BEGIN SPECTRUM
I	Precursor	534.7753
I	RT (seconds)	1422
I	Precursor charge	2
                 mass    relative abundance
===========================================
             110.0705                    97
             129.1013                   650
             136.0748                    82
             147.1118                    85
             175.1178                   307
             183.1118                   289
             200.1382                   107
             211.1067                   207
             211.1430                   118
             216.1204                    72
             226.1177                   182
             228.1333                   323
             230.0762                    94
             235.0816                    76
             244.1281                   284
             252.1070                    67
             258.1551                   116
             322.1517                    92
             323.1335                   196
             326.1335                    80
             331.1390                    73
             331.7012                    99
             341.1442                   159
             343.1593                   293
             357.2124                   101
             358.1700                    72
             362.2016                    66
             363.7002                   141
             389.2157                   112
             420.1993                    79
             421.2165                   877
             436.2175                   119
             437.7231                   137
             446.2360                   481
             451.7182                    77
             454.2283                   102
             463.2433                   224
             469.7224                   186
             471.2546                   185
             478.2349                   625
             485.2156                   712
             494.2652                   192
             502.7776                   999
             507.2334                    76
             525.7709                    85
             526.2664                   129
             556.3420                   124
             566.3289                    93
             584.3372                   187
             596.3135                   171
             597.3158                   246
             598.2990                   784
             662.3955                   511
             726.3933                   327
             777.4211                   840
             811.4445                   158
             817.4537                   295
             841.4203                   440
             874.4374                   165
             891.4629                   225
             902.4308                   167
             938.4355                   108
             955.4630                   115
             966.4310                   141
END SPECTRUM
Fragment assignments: 175.1178 [y1 +R], 322.1517 [y2 +M[Oxidation]], 485.2156 [y3 +Y], 598.2990 [y4 +I], 726.3933 [y5 +K], 363.7002 [y5^2], 841.4203 [y6 +D], 421.2165 [y6^2], 955.4630 [y7 +N], 478.2349 [y7^2], 228.1333 [b2 +LN], 343.1593 [b3 +D], 471.2546 [b4 +K], 584.3372 [b5 +I], 258.1551 [y2-CH4SO], 662.3955 [y5-CH4SO], 331.7012 [y5-CH4SO^2], 777.4211 [y6-CH4SO], 389.2157 [y6-CH4SO^2], 891.4629 [y7-CH4SO], 938.4355 [y7-NH3], 446.2360 [y7-CH4SO^2], 469.7224 [y7-NH3^2], 211.1067 [b2-NH3], 326.1335 [b3-NH3], 454.2283 [b4-NH3], 566.3289 [b5-H2O], 200.1382 [a2], 556.3420 [a5], 502.7776 [parent-CH4SO^2], 525.7709 [parent-H2O^2], 526.2664 [parent-NH3^2], 230.0762 [internal ND], 244.1281 [internal DK], 357.2124 [internal DKI], 358.1700 [internal NDK], 136.0748 [imm(Y)]
Peptide: LNDKIYM[Oxidation]R (99%)
Molecular formula: C46H77N13O14S
Bond coverage: 7 of 7
Taxon: Flavobacterium johnsoniae

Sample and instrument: Derived from Flavobacterium johnsoniae UW101. Experimental condition: strain: UW101; material: soluble fraction; extract: SDS-PAGE gel bands, trypsin digest. Digestion was done with trypsin. The experiment used Orbitrap Fusion Lumos as its mass spectrometer.